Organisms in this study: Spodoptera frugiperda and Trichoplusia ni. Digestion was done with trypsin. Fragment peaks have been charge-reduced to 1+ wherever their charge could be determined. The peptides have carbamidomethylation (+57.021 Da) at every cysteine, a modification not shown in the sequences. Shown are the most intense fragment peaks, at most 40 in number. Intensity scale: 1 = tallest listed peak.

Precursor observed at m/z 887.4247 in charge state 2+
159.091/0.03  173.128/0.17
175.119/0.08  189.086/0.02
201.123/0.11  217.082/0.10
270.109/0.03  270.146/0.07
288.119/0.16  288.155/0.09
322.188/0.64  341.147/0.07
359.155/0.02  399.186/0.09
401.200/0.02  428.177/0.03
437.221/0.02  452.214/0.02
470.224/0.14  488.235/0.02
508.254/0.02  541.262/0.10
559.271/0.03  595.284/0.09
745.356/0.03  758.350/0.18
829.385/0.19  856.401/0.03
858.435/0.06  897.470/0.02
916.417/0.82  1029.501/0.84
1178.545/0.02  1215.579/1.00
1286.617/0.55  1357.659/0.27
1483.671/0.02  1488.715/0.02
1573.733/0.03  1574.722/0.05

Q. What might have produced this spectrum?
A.
1. SLSEAAWLSAYSADFR - high

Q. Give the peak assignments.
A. 1215.579 y10, 1029.501 y9, 916.417 y8, 322.188 y2, 1286.617 y11, 1357.659 y12, 829.385 y7, 758.350 y6, 173.128 a2, 288.119 internal-SEA, 470.224 b5-H2O, 201.123 b2, 217.082 internal-SE, 541.262 b6-H2O, 595.284 y5, 288.155 b3, 399.186 b4-H2O, 175.119 y1, 270.146 b3-H2O, 858.435 b8, 1573.733 y14, 745.356 b7, 159.091 immonium W, 270.109 internal-SEA-H2O, 559.271 b6, 359.155 internal-SEAA, 488.235 b5, 189.086 internal-SE-CO, 508.254 y4

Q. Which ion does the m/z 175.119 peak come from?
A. What appears at m/z 175.119 is y1, namely the last residue (R), charge 1+.

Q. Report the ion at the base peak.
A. The peak at m/z 1215.579 comes from y10, that is, the last 10 residues (WLSAYSADFR), charge 1+.

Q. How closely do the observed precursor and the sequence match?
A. Calc. m/z 887.4258, error -1.2 ppm.